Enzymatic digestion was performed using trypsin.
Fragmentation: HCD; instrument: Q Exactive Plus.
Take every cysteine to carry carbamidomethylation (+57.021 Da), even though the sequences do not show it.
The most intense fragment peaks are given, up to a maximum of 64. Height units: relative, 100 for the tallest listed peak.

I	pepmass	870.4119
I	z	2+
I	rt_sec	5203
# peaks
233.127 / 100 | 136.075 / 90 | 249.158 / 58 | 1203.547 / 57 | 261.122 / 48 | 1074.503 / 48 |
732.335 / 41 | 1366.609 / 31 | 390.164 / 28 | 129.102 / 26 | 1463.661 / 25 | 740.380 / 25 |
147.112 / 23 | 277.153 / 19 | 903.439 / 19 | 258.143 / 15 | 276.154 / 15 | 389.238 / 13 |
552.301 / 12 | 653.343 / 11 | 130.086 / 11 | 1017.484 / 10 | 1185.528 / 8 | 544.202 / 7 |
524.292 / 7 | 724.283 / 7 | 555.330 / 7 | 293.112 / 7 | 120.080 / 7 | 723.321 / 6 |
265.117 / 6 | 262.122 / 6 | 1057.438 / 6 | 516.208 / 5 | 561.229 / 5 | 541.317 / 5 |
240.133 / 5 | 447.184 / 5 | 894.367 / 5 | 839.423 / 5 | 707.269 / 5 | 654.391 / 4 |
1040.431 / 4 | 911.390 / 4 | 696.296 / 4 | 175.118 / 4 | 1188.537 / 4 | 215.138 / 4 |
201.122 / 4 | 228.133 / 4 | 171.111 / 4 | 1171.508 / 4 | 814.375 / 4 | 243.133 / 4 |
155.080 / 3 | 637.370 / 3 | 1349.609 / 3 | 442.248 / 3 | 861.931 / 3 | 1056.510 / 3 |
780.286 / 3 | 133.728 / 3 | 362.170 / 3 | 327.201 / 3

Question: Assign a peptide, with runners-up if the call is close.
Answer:
- LYPYEGNYSTYLEK - 99%

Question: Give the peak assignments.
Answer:
129.10  y1-H2O
130.09  y1-NH3
136.08  immonium Y
147.11  y1
215.14  internal LE-CO
233.13  internal YP-CO
243.13  internal LE
249.16  a2
258.14  y2-H2O
261.12  internal YP
265.12  internal TY
276.15  y2
277.15  b2
293.11  internal YE
389.24  y3
390.16  internal PYE
447.18  internal PYEG
552.30  y4
561.23  internal PYEGN
653.34  y5
732.34  y12²⁺
740.38  y6
903.44  y7
1017.48  y8
1074.50  y9
1185.53  y10-H2O
1203.55  y10
1366.61  y11
1463.66  y12

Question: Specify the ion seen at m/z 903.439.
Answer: The ion observed at m/z 903.439 is y7. It represents the last 7 residues (YSTYLEK), charge 1+.

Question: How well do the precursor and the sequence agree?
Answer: Error in ppm: +0.1 (calculated m/z 870.4118).

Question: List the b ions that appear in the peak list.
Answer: b2.

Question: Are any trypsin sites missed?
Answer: No missed cleavages.